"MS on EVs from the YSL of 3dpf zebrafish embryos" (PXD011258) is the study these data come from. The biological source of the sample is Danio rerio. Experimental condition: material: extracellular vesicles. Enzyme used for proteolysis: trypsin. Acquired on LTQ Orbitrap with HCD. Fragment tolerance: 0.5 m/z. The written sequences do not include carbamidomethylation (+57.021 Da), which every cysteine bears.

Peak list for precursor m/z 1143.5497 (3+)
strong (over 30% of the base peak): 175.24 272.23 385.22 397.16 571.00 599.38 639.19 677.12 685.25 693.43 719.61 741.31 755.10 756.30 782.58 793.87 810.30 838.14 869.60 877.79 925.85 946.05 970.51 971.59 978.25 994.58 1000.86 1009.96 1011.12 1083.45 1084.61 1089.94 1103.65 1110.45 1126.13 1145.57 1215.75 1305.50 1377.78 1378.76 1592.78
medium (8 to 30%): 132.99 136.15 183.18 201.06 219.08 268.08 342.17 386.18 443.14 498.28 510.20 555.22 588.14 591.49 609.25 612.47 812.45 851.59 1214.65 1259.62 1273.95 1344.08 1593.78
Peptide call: AFQMDYYYTPLMIGAAGSAYMINDAATILPR
Probability: 90%
Mods: none
Elemental formula: C156H234N36O45S3
Theoretical neutral mass: 3427.6291 Da
Mass error: -0.5 ppm
Cleavages seen: 13 of 30
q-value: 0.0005
Observed mass: 3427.627 Da
What each peak is: {"y1": 175.24, "y2": 272.23, "y3": 385.22, "y4": 498.28, "y5": 599.38, "y7": 741.31, "y9": 970.51, "y10": 1083.45, "y11": 1214.65, "y12": 1377.78, "y15": 1592.78, "b2": 219.08, "b6": 756.30, "b2-18": 201.06, "Y immonium": 136.15, "y10 13C": 1084.61, "y15 13C": 1593.78}